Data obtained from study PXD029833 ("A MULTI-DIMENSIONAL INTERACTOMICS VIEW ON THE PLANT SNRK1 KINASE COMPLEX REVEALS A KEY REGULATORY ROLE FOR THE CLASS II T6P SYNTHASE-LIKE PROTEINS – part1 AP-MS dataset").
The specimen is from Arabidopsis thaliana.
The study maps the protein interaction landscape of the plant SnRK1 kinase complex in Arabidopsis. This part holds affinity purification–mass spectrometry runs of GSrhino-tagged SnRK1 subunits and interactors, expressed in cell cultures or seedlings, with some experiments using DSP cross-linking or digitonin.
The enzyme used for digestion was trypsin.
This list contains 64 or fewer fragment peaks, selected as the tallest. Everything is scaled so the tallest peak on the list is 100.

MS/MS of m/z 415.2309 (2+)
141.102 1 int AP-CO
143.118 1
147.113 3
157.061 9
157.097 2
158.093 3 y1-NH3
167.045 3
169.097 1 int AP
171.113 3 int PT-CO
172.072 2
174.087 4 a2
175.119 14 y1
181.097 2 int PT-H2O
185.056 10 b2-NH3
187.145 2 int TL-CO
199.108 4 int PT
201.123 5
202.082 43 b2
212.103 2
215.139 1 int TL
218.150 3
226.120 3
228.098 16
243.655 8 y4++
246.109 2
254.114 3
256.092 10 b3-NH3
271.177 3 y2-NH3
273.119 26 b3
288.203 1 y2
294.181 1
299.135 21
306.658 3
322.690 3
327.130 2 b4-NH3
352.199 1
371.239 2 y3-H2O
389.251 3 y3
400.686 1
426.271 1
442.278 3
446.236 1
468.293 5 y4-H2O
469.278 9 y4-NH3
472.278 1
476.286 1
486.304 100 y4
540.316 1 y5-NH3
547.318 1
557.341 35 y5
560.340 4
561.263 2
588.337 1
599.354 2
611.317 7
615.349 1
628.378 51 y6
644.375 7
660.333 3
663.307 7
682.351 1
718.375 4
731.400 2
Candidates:
  SNAAPTLR, probability 0.99
Modifications: none; Formula: C34H60N12O12; Mass error: +2.3 ppm; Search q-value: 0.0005; Measured neutral mass: 828.447 Da; Residues whose order the peaks leave open: S1-N2